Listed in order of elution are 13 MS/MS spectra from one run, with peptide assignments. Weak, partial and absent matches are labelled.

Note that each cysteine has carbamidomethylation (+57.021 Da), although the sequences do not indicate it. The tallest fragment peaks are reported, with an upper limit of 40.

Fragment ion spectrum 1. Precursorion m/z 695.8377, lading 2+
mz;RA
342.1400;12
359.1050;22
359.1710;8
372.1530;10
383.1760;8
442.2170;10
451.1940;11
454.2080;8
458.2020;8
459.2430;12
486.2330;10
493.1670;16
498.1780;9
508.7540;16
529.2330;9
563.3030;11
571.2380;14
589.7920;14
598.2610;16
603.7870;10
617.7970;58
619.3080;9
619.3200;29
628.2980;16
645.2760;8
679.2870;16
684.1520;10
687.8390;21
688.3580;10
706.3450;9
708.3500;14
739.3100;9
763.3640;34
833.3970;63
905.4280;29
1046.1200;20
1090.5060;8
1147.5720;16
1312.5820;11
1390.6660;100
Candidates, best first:
1. GVGSGGAAAGSGASSAAR - strong
Modified residues: none; Theoretical neutral mass: 1389.6597 Da; Error: +0.8 ppm; Taxon: Chlamydomonas reinhardtii
Fragment annotation: 619.3200: y7; 706.3450: y8; 763.3640: y9; 905.4280: y11; 1090.5060: y14; 617.7970: y16^2; 486.2330: b7; 628.2980: b9; 1390.6660: precursor

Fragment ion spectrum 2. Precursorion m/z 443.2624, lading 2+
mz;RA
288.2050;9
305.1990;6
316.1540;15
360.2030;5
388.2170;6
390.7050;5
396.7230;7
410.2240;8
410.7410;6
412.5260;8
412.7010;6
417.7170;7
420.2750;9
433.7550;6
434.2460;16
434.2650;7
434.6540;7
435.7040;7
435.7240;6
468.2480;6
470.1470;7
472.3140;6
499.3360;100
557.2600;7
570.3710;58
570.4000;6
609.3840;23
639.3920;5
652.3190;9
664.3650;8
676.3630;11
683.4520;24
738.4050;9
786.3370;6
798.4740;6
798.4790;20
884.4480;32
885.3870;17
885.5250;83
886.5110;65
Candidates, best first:
1. SDLAPVKR - very strong
Modified residues: none; Theoretical neutral mass: 884.5080 Da; Error: +2.6 ppm; Taxon: Chlamydomonas reinhardtii
Fragment annotation: 499.3360: y4; 570.3710: y5; 683.4520: y6; 798.4790: y7; 316.1540: b3

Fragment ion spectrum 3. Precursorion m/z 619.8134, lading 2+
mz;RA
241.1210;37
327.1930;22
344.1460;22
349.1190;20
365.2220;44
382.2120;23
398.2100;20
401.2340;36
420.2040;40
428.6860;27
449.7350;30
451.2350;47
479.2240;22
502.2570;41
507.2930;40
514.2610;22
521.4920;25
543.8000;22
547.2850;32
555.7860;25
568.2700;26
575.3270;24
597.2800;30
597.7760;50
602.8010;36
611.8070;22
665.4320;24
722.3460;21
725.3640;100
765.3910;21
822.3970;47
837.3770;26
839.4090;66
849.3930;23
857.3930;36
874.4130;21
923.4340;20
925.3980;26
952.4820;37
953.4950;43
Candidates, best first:
1. AGSALNAM(+15.99)AAAFK - very strong
Modified residues: oxidation on M8; Theoretical neutral mass: 1237.6125 Da; Error: -0.2 ppm; Taxon: Chlamydomonas reinhardtii
Fragment annotation: 365.2220: y3; 507.2930: y5; 725.3640: y7; 839.4090: y8; 420.2040: y8^2; 952.4820: y9; 555.7860: y11^2; 514.2610: b6; 874.4130: b10; 822.3970: y8-NH3; 382.2120: b5-H2O; 568.2700: b7-NH3; 857.3930: b10-NH3

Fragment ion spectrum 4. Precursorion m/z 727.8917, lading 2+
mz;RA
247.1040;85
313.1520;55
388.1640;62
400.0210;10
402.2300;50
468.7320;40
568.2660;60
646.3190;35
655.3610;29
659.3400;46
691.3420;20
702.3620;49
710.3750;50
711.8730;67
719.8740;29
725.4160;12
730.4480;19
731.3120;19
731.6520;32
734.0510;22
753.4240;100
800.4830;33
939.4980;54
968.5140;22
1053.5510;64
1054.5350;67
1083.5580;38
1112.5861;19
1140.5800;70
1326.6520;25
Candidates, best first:
1. RIPSGELWGGSPAK - strong
Modified residues: none; Theoretical neutral mass: 1453.7678 Da; Error: +0.7 ppm
Fragment annotation: 402.2300: y4; 702.3620: y7; 753.4240: b7; 939.4980: b8; 1053.5510: b10; 1140.5800: b11; 646.3190: b13-NH3^2; 1112.5861: a11; 313.1520: int GSPA; 388.1640: int WGGS

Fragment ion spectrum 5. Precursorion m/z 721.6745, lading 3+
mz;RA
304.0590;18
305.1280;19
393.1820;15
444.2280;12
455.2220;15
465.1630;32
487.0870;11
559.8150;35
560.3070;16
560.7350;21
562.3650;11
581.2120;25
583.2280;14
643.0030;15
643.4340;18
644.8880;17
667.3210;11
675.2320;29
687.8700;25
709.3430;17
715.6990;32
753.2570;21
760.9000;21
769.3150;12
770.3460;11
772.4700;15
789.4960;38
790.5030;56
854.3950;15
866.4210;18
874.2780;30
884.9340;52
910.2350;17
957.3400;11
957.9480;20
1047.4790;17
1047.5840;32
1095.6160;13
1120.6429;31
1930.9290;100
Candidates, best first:
1. TMYDDYAANAEEPIIYKR - strong
Modified residues: none; Theoretical neutral mass: 2161.9990 Da; Error: +1.2 ppm; Taxon: Chlamydomonas reinhardtii
Fragment annotation: 789.4960: y6; 1047.5840: y8; 559.8150: y9^2; 687.8700: y12^2; 1930.9290: y16; 772.4700: y6-NH3; 760.9000: y13-NH3^2; 465.1630: int DDYA

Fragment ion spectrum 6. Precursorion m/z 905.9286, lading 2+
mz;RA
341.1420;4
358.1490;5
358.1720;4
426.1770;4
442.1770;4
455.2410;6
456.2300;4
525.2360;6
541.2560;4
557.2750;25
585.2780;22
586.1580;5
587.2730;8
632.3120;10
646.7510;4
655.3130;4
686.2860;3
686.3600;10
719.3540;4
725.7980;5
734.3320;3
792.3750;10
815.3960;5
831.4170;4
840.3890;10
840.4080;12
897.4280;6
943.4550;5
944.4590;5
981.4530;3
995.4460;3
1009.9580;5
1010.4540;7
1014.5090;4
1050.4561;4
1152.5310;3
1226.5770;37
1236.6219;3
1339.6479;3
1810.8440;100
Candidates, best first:
1. MPENLPDAQEPLWDR - very strong
Modified residues: none; Theoretical neutral mass: 1809.8356 Da; Error: +3.9 ppm; Taxon: Chlamydomonas reinhardtii
Fragment annotation: 686.3600: y5; 815.3960: y6; 943.4550: y7; 1014.5090: y8; 1226.5770: y10; 1339.6479: y11; 840.4080: y14^2; 358.1490: b3; 585.2780: b5; 557.2750: a5; 897.4280: precursor-NH3^2; 1810.8440: precursor; 341.1420: int PEN; 944.4590: y7 13C

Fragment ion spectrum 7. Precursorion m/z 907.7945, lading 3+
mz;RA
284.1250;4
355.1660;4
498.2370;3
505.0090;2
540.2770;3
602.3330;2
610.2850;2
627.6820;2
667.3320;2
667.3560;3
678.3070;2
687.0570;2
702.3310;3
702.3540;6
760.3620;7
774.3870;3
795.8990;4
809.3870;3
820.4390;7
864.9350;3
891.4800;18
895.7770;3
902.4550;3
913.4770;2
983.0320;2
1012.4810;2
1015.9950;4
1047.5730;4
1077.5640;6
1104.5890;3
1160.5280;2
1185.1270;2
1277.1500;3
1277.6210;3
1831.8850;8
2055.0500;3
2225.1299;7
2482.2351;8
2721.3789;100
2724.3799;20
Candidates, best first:
1. APADAAAVAGTHQEIDVGGVAEALTTASK - very strong
Modified residues: none; Theoretical neutral mass: 2720.3617 Da; Error: -0.0 ppm; Taxon: Chlamydomonas reinhardtii
Fragment annotation: 820.4390: y8; 891.4800: y9; 1047.5730: y11; 1104.5890: y12; 602.3330: y13^2; 913.4770: y18^2; 2055.0500: y21; 1077.5640: y22^2; 2225.1299: y23; 2482.2351: y26; 1277.1500: y27^2; 355.1660: b4; 667.3320: b8; 702.3540: b15^2; 809.3870: b17^2; 1015.9950: b22^2; 2721.3789: precursor; 284.1250: int PAD

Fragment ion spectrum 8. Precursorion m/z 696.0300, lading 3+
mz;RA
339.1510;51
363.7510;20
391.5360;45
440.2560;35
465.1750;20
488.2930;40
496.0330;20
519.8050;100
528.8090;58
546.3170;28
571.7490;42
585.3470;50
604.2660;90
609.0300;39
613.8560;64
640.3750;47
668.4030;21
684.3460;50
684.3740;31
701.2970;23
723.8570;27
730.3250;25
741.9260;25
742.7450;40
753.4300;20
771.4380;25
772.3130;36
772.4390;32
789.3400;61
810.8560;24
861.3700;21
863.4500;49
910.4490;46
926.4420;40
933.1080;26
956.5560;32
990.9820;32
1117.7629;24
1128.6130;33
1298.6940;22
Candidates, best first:
1. IRDISVSIATAVANAAGDEGR - strong
Modified residues: none; Theoretical neutral mass: 2085.0814 Da; Error: -6.4 ppm; Taxon: Chlamydomonas reinhardtii
Fragment annotation: 604.2660: y6; 789.3400: y8; 585.3470: b5; 771.4380: b7; 528.8090: b10^2; 613.8560: b12^2; 741.9260: b15^2; 863.4500: b18^2; 772.3130: y8-NH3; 753.4300: b7-H2O; 519.8050: b10-H2O^2; 640.3750: b13-H2O^2

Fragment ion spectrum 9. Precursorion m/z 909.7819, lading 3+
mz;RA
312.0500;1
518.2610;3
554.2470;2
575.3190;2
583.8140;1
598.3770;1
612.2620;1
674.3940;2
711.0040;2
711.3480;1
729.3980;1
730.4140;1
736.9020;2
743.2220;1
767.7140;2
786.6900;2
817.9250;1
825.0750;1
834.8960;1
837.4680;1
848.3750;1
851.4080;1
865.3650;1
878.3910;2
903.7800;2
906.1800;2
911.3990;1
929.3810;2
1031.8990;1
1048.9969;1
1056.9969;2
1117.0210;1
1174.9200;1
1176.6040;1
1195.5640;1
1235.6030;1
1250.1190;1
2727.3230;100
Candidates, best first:
1. M(+15.99)KELLSMEEMNTKDTSLDQLLNK - weak
Fragment annotation: 730.4140: y6; 1048.9969: y18^2; 518.2610: b4; 554.2470: b9^2; 1056.9969: b18^2; 903.7800: precursor-H2O^3; 2727.3230: precursor

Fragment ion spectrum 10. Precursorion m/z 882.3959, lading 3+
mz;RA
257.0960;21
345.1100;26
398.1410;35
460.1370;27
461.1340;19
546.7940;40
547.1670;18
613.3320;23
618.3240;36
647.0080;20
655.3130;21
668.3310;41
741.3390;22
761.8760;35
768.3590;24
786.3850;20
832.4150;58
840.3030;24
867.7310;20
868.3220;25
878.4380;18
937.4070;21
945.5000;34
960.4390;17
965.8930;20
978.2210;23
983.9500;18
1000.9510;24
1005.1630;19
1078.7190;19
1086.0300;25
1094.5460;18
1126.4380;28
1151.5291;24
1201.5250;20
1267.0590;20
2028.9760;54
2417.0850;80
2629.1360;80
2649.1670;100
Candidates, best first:
1. NNDDSASYKEWQDFLDVAEKDR - strong
Modified residues: none; Theoretical neutral mass: 2644.1678 Da; Error: -0.7 ppm; Taxon: Chlamydomonas reinhardtii
Fragment annotation: 618.3240: y5; 832.4150: y7; 945.5000: y8; 546.7940: y9^2; 668.3310: y11^2; 2028.9760: y16; 1151.5291: y19^2; 2417.0850: y20

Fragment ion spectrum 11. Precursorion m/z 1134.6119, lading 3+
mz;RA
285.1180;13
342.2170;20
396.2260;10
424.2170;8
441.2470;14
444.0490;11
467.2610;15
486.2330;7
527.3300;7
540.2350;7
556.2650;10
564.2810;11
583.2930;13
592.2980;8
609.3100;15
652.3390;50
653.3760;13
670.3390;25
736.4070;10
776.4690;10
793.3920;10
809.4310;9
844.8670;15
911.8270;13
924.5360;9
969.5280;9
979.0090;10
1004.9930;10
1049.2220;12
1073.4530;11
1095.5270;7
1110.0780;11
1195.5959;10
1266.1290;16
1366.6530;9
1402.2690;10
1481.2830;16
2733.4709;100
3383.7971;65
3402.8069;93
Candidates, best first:
1. ANALAGTAPGTSTSGPAEPIKDPIPYANLVVGVPR - weak
Fragment annotation: 527.3300: y5; 924.5360: y17^2; 1402.2690: y28^2; 1481.2830: y30^2; 441.2470: b5; 670.3390: b8; 424.2170: b5-NH3; 652.3390: b8-H2O; 1095.5270: b13-H2O; 1266.1290: b27-H2O^2

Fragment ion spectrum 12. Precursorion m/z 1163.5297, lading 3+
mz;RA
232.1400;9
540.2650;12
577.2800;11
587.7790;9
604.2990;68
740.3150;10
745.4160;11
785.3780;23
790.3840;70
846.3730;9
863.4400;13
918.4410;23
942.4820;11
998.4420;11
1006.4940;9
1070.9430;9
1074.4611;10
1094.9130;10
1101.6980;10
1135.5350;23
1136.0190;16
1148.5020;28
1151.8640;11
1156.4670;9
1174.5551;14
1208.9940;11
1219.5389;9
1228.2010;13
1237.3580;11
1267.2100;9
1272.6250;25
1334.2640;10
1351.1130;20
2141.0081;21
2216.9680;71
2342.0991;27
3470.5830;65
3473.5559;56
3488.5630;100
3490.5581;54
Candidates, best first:
1. RGGPAEDYLDVVPEALEAEEEADDGAWDLGSGR - strong
Modified residues: none; Theoretical neutral mass: 3487.5652 Da; Error: +0.6 ppm; Taxon: Chlamydomonas reinhardtii
Fragment annotation: 232.1400: y2; 604.2990: y6; 790.3840: y7; 918.4410: y9; 1148.5020: y11; 1219.5389: y12; 2216.9680: y21; 846.3730: b8; 1272.6250: b12; 785.3780: b15^2; 1006.4940: b19^2; 2141.0081: b20; 1135.5350: b21^2; 3488.5630: precursor; 540.2650: int PEALE

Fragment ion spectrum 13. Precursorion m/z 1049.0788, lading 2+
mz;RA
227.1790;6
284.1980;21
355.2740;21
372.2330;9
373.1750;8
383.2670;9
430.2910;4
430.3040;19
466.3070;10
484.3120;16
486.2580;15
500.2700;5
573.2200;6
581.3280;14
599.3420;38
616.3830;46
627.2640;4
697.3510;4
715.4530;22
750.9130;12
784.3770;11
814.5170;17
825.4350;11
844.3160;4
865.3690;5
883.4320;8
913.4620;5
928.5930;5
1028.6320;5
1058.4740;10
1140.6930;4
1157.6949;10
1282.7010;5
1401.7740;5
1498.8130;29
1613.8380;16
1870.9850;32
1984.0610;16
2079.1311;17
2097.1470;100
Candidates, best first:
1. IIGVTDPEDETLVVWGILK - very strong
Modified residues: none; Theoretical neutral mass: 2096.1405 Da; Error: +1.2 ppm; Taxon: Chlamydomonas reinhardtii
Fragment annotation: 430.3040: y4; 616.3830: y5; 715.4530: y6; 814.5170: y7; 1157.6949: y10; 1401.7740: y12; 1498.8130: y13; 1613.8380: y14; 1870.9850: y17; 1984.0610: y18; 227.1790: b2; 284.1980: b3; 383.2670: b4; 484.3120: b5; 599.3420: b6; 825.4350: b8; 355.2740: y3-H2O; 466.3070: b5-H2O; 581.3280: b6-H2O; 2097.1470: precursor; 373.1750: int GVTD

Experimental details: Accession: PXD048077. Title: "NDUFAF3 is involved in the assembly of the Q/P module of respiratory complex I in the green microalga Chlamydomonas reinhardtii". Taxonomy: Chlamydomonas reinhardtii. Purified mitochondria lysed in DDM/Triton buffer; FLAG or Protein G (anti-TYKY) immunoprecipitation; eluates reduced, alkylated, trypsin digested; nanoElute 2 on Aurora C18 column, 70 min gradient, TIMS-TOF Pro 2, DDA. Sample details: material: purified mitochondria; extract: immunoprecipitation eluate. Digestion of the proteins employed trypsin. Recorded on Q Exactive.